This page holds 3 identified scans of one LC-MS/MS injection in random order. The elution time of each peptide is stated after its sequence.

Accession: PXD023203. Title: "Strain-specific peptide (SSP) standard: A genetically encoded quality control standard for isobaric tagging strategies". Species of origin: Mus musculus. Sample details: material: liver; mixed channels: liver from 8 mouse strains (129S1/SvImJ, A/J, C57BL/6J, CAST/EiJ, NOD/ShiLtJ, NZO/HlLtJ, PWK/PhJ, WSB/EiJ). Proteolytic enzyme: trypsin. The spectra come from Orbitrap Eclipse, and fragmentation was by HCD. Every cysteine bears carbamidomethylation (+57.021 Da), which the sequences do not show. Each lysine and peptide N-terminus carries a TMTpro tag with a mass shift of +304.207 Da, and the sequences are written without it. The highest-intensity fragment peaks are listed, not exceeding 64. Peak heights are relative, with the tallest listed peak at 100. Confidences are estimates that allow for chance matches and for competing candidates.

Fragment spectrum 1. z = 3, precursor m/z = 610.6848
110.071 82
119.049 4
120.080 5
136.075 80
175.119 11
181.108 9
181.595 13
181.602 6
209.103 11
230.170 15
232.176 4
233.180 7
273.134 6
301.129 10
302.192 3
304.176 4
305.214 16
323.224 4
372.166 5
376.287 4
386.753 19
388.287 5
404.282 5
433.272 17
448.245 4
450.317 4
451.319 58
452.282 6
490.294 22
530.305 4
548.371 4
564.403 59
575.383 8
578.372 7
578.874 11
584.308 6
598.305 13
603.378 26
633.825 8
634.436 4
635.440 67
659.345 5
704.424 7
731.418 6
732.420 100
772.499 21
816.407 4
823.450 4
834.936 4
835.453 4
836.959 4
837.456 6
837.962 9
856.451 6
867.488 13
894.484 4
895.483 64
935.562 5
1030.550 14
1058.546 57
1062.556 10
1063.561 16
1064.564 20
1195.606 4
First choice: QGLEYYHALK 99%
Fragment ions: Imm-H (110.071); Imm-Y (136.075); internal HA-CO (181.108); internal HA (209.103); internal YH-CO (273.134); internal YH (301.129); whole tag (305.214); internal YHA (372.166); y4++ (386.753); b1 (433.272); y1 (451.319); b2 (490.294); y2 (564.403); a3 (575.383); b7++ (598.305); b3 (603.378); b8++ (633.825); y3 (635.440); a4 (704.424); b4 (732.420); y4 (772.499); a5 (867.488); b5 (895.483); y5 (935.562); a6 (1030.550); b6 (1058.546); b7 (1195.606)
RT: 66.0 min

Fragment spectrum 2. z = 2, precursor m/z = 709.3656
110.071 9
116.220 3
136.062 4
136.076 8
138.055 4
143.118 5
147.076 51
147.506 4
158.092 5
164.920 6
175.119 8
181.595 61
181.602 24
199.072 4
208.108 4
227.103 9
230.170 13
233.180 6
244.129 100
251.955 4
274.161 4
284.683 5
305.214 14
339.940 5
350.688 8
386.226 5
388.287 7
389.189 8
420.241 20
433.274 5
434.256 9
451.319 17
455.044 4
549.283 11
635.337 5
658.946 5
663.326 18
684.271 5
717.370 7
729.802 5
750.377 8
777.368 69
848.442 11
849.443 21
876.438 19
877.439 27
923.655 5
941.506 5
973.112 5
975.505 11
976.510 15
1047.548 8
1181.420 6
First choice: DENNVVAQPQ 99%
Fragment ions: y1 (147.076); y2-NH3 (227.103); y2 (244.129); whole tag (305.214); b1 (420.241); b2 (549.283); a3 (635.337); b3 (663.326); b4 (777.368); a5 (848.442); b5 (876.438); b6 (975.505)
RT: 19.2 min

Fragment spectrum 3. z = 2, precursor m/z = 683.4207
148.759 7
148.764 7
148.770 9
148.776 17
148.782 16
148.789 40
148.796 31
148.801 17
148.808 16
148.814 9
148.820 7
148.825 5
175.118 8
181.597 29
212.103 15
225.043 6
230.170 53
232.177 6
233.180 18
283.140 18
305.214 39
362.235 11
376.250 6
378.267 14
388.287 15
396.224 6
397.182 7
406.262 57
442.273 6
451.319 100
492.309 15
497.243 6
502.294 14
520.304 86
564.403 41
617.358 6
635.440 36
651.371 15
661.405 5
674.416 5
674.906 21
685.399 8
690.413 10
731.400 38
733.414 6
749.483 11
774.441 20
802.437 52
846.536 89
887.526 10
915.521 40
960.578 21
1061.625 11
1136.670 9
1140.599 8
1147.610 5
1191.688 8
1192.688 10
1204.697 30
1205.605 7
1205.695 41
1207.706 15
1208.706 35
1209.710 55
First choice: TNPNAIK 99%
Fragment ions: internal NP (212.103); internal PNA (283.140); whole tag (305.214); a1 (378.267); internal PNAI (396.224); internal NPNA (397.182); b1 (406.262); y1 (451.319); a2 (492.309); b2-H2O (502.294); b2 (520.304); y2 (564.403); b3 (617.358); y3 (635.440); precursor-H2O++ (674.416); precursor-NH3++ (674.906); b4 (731.400); y4 (749.483); a5 (774.441); b5 (802.437); y5 (846.536); a6 (887.526); b6 (915.521); y6 (960.578)
RT: 28.0 min